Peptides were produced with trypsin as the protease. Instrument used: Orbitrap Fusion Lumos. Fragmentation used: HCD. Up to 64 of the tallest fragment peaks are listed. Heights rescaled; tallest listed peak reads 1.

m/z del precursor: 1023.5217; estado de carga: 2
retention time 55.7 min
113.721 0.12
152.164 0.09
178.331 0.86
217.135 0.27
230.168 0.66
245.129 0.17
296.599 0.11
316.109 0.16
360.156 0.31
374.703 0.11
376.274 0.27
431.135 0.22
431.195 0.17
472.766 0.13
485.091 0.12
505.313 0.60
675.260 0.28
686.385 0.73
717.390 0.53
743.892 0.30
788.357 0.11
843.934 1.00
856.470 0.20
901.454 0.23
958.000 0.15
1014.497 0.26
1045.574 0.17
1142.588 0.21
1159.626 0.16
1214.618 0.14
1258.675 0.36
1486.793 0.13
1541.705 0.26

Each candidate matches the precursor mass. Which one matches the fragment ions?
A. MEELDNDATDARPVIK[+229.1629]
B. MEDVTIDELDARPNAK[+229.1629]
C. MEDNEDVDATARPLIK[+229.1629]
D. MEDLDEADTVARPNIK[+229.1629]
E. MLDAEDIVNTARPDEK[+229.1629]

MLDAEDIVNTARPDEK[+229.1629] (E). Matched b and y ion counts: 2 for A, 2 for B, 2 for C, 2 for D and 17 for E.

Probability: 0.99
Assignments: a2+ = 217.14 | whole tag = 230.17 | b2+ = 245.13 | int. DAE = 316.11 | b3+ = 360.16 | y1+ = 376.27 | int. DAED = 431.14 | b4+ = 431.20 | y2+ = 505.31 | b6+ = 675.26 | y10++ = 686.39 | y4+ = 717.39 | y11++ = 743.89 | b7+ = 788.36 | y13++ = 843.93 | y5-NH3+ = 856.47 | y14++ = 901.45 | y15++ = 958.00 | precursor-H2O++ = 1014.50 | y7+ = 1045.57 | y8-NH3+ = 1142.59 | y8+ = 1159.63 | y9+ = 1258.68 | y11+ = 1486.79 | b14+ = 1541.71